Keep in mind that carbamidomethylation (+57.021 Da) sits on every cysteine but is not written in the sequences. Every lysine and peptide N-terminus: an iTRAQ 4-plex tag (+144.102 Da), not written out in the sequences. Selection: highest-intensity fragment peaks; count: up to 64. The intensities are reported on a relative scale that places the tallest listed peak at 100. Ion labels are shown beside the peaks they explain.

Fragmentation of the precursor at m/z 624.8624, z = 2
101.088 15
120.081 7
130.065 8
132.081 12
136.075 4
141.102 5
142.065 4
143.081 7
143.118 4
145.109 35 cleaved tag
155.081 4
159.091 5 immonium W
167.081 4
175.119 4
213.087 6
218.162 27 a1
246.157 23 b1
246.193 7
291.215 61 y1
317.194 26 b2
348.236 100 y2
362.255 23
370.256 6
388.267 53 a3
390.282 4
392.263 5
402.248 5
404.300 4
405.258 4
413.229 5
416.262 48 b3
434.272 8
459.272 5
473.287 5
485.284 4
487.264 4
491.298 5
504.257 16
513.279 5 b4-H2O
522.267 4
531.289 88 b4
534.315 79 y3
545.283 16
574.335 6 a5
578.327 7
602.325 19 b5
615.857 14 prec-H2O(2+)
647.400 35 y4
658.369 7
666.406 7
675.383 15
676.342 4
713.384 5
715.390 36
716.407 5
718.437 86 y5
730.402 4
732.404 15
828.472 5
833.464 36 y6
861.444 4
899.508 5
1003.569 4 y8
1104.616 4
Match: TAVN[+0.9840]ALWGK [very strong]
Formula: C52[13C]6H93N13[15N]2O15
Theoretical neutral mass: 1247.7118 Da
Error: -1.2 ppm
Intensity explained: 69%
Bonds covered: 8 of 8
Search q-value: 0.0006
Species: Homo sapiens
Order taken from the database: none

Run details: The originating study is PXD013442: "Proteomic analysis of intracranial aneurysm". Sample origin: Homo sapiens. The sample: material: brain vessel tissue; groups in itraq mix: control and three intracranial aneurysm subgroups (pooled). Digest: trypsin. Mass spectrometer: LTQ Orbitrap. Fragmentation method: HCD.